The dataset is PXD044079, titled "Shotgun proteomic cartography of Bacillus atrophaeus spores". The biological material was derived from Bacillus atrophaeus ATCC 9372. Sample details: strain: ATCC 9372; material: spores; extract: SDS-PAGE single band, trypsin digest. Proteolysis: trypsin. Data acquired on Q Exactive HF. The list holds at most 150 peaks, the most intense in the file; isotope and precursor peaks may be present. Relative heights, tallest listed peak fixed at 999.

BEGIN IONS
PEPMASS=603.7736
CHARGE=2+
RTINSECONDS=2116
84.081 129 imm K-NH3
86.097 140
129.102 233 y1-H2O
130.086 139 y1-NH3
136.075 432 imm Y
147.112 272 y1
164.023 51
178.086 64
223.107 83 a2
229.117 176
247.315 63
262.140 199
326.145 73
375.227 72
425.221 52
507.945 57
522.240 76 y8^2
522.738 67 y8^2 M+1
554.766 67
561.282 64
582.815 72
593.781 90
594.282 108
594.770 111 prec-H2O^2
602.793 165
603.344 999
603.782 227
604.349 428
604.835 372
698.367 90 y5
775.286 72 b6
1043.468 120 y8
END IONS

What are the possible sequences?
YSEEHEWVK 98%

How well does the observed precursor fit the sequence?
The calculated m/z is 603.7749, so the error is -2.2 ppm.

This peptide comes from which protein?
Glycine cleavage system H protein (gcvH, A0ABM5M0M8), residues 9 to 17.

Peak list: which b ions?
b6.

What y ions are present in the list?
y1, y5 and y8.